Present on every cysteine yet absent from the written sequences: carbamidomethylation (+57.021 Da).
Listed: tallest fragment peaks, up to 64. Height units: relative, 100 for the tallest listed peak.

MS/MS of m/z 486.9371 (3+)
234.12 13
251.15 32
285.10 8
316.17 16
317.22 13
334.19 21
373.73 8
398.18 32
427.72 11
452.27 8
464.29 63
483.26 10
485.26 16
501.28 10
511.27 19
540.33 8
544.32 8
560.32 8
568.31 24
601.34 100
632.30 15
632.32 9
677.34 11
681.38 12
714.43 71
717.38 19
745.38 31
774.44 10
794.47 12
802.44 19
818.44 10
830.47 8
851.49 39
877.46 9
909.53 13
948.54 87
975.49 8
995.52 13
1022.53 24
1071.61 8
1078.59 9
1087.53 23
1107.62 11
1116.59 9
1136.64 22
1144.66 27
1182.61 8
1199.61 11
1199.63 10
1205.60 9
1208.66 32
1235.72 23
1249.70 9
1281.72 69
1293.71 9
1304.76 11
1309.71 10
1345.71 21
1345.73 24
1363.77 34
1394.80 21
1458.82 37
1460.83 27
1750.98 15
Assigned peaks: b2 = 251.15 | HM(+15.99) internal = 285.10 | y3 = 317.22 | b3-CH4SO = 334.19 | b3 = 398.18 | y4 = 464.29 | PHLH internal = 485.26 | b4 = 511.27 | b5-CH4SO = 544.32 | y5 = 601.34 | PHLHF internal = 632.32 | b6-CH4SO = 681.38 | y6 = 714.43 | a6 = 717.38 | b6 = 745.38 | b7-CH4SO = 794.47 | y7 = 851.49 | y8 = 948.54 | b8 = 995.52 | b9-CH4SO = 1078.59 | y10-CH4SO = 1144.66 | b10 = 1199.61 | y10 = 1208.66 | y11-CH4SO = 1281.72 | y11 = 1345.71
Interpretation: LHM(+15.99)LPHLHFGLK - near certain
Chemical formula: C69H107N19O14S; Calculated mass: 1457.7966 Da; Explained intensity: 58%; Bonds covered: 10 of 11; Protein's organism: Mus musculus; Termini: one end was not made by the enzyme

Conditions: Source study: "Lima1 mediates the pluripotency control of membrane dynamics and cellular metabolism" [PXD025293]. Taxon: Mus musculus. The sample: treatment: proximity-dependent biotinylation of Lima1 interactors; extract: anti-biotin antibody enrichment of biotinylated peptides. Proteolysis was carried out with trypsin. These spectra were measured on timsTOF Pro. Peaks come from MaxQuant's processed lists, in which most multiply charged fragments are given as 1+.